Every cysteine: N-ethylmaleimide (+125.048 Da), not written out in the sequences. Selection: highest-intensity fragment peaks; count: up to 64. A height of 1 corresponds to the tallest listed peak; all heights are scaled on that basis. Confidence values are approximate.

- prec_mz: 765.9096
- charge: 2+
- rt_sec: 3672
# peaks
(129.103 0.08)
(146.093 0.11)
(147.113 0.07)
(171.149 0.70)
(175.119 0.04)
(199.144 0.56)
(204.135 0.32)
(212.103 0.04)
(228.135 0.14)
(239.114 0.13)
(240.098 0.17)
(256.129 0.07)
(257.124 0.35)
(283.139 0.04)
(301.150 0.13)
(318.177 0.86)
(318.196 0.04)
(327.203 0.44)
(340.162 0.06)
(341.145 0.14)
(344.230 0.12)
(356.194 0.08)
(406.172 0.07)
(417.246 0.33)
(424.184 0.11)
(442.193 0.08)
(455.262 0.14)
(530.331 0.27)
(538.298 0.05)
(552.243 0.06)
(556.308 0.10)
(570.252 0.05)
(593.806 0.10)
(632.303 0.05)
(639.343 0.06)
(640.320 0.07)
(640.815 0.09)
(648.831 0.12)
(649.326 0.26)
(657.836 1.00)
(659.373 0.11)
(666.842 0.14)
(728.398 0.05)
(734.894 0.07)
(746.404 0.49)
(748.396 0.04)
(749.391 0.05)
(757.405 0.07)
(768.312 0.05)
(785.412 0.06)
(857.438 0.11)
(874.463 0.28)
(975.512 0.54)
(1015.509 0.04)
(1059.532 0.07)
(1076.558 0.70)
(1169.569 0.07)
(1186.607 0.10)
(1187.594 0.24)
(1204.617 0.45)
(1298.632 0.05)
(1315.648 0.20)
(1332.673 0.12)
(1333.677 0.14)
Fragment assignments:
- 147.113: y1 +K
- 204.135: y2 +G
- 318.177: y3 +N
- 417.246: y4 +V
- 530.331: y5 +L
- 659.373: y6 +E
- 746.404: y7 +S
- 874.463: y8 +Q
- 975.512: y9 +T
- 1076.558: y10 +T
- 1204.617: y11 +Q
- 1332.673: y12 +Q
- 666.842: y12++
- 199.144: b2 +VV
- 327.203: b3 +Q
- 455.262: b4 +Q
- 556.308: b5 +T
- 785.412: b7 +TQ
- 129.103: y1-H2O
- 301.150: y3-NH3
- 728.398: y7-H2O
- 857.438: y8-NH3
- 1059.532: y10-NH3
- 1186.607: y11-H2O
- 1187.594: y11-NH3
- 593.806: y11-H2O++
- 1315.648: y12-NH3
- 657.836: y12-H2O++
- 538.298: b5-H2O
- 639.343: b6-H2O
- 171.149: a2
- 228.135: internal VQ
- 257.124: internal QQ
- 356.194: internal VQQ
- 1333.677: y12 isotope
Suggested sequence: VVQQTTQSELVNGK
Reliability: 0.99
Alternatives: none found
Modifications: none | Formula: C64H111N19O24 | Calculated monoisotopic mass: 1529.8049 Da | Precursor mass error: -0.2 ppm | Intensity explained: 80% | Bond coverage: 12 of 13 | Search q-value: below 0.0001 | Source protein: Filamin-A (cher, Q9VEN1) | Protein positions: 1332-1345 | Protein's organism: Drosophila melanogaster | Observed mass: 1529.805 Da

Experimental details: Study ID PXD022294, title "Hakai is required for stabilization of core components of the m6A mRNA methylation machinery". The analysed material came from Drosophila melanogaster. Recorded for this sample: strain: S2R+; material: cells; genotype: control knockdown (lacZ dsRNA). The proteins underwent trypsin digestion. The spectra come from Q Exactive Plus, and fragmentation was by HCD.